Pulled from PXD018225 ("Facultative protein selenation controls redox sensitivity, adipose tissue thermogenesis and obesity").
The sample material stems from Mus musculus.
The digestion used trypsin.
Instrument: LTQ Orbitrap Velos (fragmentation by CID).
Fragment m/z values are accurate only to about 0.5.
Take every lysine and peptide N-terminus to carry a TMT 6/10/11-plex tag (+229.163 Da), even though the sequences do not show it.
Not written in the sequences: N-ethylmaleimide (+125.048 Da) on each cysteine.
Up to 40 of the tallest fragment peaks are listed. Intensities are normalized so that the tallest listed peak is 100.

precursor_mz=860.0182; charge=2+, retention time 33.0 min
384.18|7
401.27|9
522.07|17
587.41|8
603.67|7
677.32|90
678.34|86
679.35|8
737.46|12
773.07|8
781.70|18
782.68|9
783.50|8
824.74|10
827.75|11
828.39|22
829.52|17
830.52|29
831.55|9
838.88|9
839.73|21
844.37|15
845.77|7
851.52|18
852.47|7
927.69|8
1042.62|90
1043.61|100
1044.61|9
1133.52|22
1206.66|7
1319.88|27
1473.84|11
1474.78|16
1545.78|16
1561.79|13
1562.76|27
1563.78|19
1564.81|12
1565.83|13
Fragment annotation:
- y3-NH3, 384.18
- y3, 401.27
- b6 2+, 522.07
- b1, 587.41
- b7 2+, 603.67
- y5, 677.32
- b10 2+, 773.07
- b4, 828.39
- b5, 927.69
- b6, 1042.62
Proposed sequence: KGIAVDYLPER
Est. probability: 99%
Alternative assignments: none
PTMs: only the fixed ones | Formula: C73[13C]8H133N17[15N]2O21 | Theoretical neutral mass: 1718.0133 Da | Mass error: +5.0 ppm | Explained intensity: 31% | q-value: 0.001 | From protein: Prolyl 4-hydroxylase subunit alpha-1 (P4ha1, Q60715) | Residues: 276-286 | Species: Mus musculus | Precursor neutral mass: 1718.022 Da